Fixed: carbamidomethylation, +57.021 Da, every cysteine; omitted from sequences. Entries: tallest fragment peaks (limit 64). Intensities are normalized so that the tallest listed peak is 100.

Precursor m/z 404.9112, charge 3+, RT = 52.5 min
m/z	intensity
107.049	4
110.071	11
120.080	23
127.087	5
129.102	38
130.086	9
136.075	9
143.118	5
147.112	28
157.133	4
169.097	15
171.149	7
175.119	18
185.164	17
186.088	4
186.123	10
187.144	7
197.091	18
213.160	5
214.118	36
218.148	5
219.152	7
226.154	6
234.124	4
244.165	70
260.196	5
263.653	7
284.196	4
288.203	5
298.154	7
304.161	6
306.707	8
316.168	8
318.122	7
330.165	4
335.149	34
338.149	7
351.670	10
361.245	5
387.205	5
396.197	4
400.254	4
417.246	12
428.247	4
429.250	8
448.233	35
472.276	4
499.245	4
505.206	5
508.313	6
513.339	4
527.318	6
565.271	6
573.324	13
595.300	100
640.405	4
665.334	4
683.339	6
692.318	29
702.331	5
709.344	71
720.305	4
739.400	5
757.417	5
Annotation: y1 147.112 | y2 244.165 | y4 472.276 | y5 573.324 | b2 213.160 | b5 527.318 | b6 640.405 | y1-H2O 129.102 | y1-NH3 130.086 | y2-H2O 226.154 | a2 185.164
Hits: {"VLKDALTIDPK": 0.99}
Formula: C55H97N13O17 | Mass error: -0.6 ppm | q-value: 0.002

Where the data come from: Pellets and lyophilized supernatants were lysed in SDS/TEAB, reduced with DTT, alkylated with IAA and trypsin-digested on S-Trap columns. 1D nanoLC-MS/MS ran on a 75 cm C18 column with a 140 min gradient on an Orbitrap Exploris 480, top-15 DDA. Digestion enzyme: trypsin. MS instrument: Orbitrap Exploris 480 | fragmentation: HCD.